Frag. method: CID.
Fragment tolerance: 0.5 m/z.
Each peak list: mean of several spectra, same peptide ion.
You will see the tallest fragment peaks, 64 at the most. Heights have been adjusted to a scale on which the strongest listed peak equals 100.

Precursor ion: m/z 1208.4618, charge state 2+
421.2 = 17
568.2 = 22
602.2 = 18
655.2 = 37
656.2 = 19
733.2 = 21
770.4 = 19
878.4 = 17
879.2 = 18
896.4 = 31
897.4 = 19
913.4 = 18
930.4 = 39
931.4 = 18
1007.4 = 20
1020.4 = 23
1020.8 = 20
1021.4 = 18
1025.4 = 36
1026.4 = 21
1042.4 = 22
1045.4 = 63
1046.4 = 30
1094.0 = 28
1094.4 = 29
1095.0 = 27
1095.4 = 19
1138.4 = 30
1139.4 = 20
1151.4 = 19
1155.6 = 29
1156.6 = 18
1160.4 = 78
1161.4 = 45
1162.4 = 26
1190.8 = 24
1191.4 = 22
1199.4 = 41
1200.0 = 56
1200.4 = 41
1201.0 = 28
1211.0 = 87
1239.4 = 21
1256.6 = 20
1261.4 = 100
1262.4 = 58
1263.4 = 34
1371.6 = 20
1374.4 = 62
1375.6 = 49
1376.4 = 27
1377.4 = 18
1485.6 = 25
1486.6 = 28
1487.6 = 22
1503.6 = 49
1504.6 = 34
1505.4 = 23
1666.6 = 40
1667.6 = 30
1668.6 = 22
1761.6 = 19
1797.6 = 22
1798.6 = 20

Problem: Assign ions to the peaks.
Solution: 421.2 = y3 | 568.2 = y4 | 655.2 = y5 | 770.4 = y6 | 930.4 = y7 | 1045.4 = y8 | 1160.4 = y9 | 1261.4 = y10 | 1374.4 = y11 | 1503.6 = y12 | 1666.6 = y13 | 1797.6 = y14 | 1020.4 = y17++ | 1094.4 = y18++ | 1151.4 = y19++ | 913.4 = b8 | 1042.4 = b9 | 1155.6 = b10 | 1256.6 = b11 | 1371.6 = b12 | 1486.6 = b13 | 1761.6 = b15 | 1485.6 = y12-H2O | 602.2 = b6-NH3 | 733.2 = b7-NH3 | 896.4 = b8-NH3 | 1025.4 = b9-NH3 | 1138.4 = b10-NH3 | 1199.4 = precursor-H2O++ | 656.2 = y5 M+1 | 897.4 = b8-NH3 M+1 | 931.4 = y7 M+1 | 1026.4 = b9-NH3 M+1 | 1046.4 = y8 M+1 | 1139.4 = b10-NH3 M+1 | 1156.6 = b10 M+1 | 1161.4 = y9 M+1 | 1262.4 = y10 M+1 | 1375.6 = y11 M+1 | 1487.6 = b13 M+1 | 1504.6 = y12 M+1 | 1667.6 = y13 M+1 | 1798.6 = y14 M+1

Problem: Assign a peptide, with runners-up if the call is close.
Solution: DNFGGQMYELTDDC[Carbamidomethyl]DSFMDR (prob. 99%)